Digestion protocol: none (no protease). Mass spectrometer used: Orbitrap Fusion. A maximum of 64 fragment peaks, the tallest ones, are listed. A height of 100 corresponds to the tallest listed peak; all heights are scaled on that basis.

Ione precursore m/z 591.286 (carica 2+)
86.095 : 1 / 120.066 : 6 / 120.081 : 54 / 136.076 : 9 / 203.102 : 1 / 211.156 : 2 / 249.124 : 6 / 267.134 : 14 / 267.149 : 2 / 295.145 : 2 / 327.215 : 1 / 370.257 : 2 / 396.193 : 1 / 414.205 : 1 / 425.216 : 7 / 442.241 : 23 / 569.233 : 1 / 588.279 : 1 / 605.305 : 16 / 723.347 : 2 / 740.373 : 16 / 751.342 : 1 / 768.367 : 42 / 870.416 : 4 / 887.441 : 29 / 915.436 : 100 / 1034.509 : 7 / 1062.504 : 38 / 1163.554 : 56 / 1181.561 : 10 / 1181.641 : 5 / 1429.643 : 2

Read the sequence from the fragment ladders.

From precursor m/z 591.286 and charge 2+, the neutral mass comes to 1180.557 Da.

y-ion series, C-terminus onward, starting at 19.018 (water plus a proton):
y1 120.066: +101.048 = T
y2 267.134: +147.068 = F
y3 414.205: +147.071 = F
Final y -> MH+: 767.36 = a gap that this step does not resolve

b series | from N-terminus | start H+ (1.007):
b? 327.215: +326.208 = a gap that this step does not resolve
b? 442.241: +115.026 = D
b? 605.305: +163.064 = Y
b? 768.367: +163.062 = Y
b? 915.436: +147.069 = F
b? 1062.504: +147.068 = F
Going from the last b ion to the whole peptide (MH+ minus water): 101.05 = T

Sequence with mass gaps: (326.208 Da)DYYFFT.

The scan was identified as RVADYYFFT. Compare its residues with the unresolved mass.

Gap 326.208 -> RVA (326.207)
Whole peptide: calculated 1180.555 Da, measured 1180.557.

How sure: confident, 99%
Peak assignments: 120.07 (y1) | 120.08 (imm. F) | 136.08 (imm. Y) | 249.12 (y2-H2O) | 267.13 (y2) | 267.15 (internal-FF-CO) | 295.15 (internal-FF) | 327.22 (b3) | 396.19 (y3-H2O) | 414.21 (y3) | 425.22 (b4-NH3) | 442.24 (b4) | 588.28 (b5-NH3) | 605.31 (b5) | 740.37 (a6) | 751.34 (b6-NH3) | 768.37 (b6) | 887.44 (a7) | 915.44 (b7) | 1034.51 (a8) | 1062.50 (b8) | 1181.56 (prec)